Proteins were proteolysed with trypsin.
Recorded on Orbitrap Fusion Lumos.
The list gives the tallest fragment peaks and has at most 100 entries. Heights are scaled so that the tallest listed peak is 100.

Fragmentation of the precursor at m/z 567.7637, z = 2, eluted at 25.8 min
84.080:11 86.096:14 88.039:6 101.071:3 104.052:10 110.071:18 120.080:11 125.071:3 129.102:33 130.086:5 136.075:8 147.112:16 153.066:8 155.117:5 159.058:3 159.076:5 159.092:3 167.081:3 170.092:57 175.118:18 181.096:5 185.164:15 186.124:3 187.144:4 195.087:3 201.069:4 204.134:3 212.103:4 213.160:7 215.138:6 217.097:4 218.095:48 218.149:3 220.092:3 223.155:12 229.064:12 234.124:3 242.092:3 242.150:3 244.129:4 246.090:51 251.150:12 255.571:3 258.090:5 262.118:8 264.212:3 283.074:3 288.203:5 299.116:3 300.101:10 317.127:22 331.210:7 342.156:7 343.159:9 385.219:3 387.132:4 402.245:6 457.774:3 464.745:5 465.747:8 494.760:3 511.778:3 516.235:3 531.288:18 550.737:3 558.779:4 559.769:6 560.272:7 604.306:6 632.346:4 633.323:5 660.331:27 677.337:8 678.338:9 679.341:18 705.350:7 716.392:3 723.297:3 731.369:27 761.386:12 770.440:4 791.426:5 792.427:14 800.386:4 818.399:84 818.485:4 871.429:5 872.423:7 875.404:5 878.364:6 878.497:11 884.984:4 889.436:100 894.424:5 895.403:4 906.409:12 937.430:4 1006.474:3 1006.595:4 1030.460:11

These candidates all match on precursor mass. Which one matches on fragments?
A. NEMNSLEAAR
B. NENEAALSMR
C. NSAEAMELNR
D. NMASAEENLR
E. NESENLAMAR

D (NMASAEENLR). The number of matched b and y ions is 1 for A, 1 for B, 3 for C, 10 for D and 1 for E.

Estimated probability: 99%
Assignments:
m/z 86.096: imm(L/I)
m/z 104.052: imm(M)
m/z 159.076: int. AS
m/z 175.118: y1
m/z 218.095: a2
m/z 229.064: b2-NH3
m/z 246.090: b2
m/z 288.203: y2
m/z 299.116: b3-H2O
m/z 300.101: b3-NH3
m/z 317.127: b3
m/z 385.219: y3-NH3
m/z 387.132: b4-NH3
m/z 402.245: y3
m/z 531.288: y4
m/z 660.331: y5
m/z 731.369: y6
m/z 800.386: y7-H2O
m/z 818.399: y7
m/z 871.429: y8-H2O
m/z 889.436: y8